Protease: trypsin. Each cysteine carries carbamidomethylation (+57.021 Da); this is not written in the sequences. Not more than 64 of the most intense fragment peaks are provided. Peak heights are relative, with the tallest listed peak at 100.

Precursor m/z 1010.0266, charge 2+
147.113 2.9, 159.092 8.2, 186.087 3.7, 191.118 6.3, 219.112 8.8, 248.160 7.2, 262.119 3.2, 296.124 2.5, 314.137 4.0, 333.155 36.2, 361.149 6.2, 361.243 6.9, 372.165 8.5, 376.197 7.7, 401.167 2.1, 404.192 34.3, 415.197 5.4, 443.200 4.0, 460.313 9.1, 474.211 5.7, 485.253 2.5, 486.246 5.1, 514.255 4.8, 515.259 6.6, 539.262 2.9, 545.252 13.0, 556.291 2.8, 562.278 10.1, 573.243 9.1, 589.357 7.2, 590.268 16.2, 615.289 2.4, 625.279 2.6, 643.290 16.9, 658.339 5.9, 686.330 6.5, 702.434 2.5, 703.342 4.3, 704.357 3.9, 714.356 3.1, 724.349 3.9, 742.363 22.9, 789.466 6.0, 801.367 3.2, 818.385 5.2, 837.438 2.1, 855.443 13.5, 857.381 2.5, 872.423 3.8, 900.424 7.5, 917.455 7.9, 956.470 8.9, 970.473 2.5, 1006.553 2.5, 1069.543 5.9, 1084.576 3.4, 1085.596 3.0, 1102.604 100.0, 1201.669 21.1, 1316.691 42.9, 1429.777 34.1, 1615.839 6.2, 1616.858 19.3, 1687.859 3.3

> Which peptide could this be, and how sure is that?
AFNAWLDVPSESLEVITK
How sure: confident, 99%
Alternative assignments: n/a

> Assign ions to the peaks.
147.113,y1
248.160,y2
361.243,y3
460.313,y4
589.357,y5
702.434,y6
789.466,y7
1102.604,y10
1201.669,y11
1316.691,y12
1429.777,y13
1615.839,y14
219.112,b2
333.155,b3
404.192,b4
590.268,b5
703.342,b6
818.385,b7
917.455,b8
1084.576,y10-H2O
573.243,b5-NH3
686.330,b6-NH3
801.367,b7-NH3
900.424,b8-NH3
191.118,a2
376.197,a4
562.278,a5
186.087,internal NA
262.119,internal FN
296.124,internal PSE-H2O
314.137,internal PSE
372.165,internal NAW
401.167,internal PSES
415.197,internal WLD
485.253,internal NAWL
643.290,internal PSESLE
159.092,Imm-W

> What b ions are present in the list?
b2, b3, b4, b5, b6, b7 and b8.